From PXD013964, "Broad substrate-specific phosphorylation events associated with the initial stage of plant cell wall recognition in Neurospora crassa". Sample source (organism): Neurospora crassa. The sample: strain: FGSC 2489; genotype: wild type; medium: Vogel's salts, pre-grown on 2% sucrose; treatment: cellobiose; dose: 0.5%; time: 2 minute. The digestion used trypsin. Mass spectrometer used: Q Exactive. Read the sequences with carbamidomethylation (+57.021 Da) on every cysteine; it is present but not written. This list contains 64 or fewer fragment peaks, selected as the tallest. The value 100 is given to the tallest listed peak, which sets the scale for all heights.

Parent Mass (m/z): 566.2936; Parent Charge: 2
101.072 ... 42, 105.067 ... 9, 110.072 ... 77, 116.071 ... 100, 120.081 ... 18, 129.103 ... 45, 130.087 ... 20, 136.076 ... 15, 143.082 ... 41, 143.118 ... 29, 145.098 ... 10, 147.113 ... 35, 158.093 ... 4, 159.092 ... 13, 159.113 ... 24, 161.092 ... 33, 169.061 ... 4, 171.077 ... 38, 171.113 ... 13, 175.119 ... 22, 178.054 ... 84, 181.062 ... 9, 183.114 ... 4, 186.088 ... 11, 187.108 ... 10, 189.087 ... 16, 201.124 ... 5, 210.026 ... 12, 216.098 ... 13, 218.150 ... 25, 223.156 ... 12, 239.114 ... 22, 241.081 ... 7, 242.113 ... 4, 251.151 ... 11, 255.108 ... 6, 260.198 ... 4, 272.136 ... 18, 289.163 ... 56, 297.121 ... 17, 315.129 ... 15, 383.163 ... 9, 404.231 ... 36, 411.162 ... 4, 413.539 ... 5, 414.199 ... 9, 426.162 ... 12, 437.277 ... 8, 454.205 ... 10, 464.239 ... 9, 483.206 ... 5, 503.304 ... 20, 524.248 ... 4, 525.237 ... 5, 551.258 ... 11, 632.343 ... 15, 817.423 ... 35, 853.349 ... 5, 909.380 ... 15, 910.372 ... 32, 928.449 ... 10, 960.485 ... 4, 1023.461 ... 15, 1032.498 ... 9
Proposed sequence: VSQGQEVWAK, secure, 99%
Calculated mass: 1130.5720 Da
Precursor error: +0.6 ppm
Matched intensity: 31%
Bonds covered: 7 of 9
From protein: CTP synthase (pyr-7, Q7RZV2)
Organism: Neurospora crassa
Measured neutral mass: 1130.573 Da
Order not fixed by the main ion series: V1-S2, G4-Q5
Ion assignments: 147.113 is y1 | 218.150 is y2 | 404.231 is y3 | 503.304 is y4 | 632.343 is y5 | 817.423 is y7 | 187.108 is b2 | 129.103 is y1-H2O | 130.087 is y1-NH3 | 201.124 is y2-NH3 | 928.449 is y8-NH3 | 464.239 is y8-H2O(2+) | 159.113 is a2 | 297.121 is int(GQE-H2O) | 315.129 is int(GQE) | 414.199 is int(GQEV) | 101.072 is imm Q | 159.092 is imm W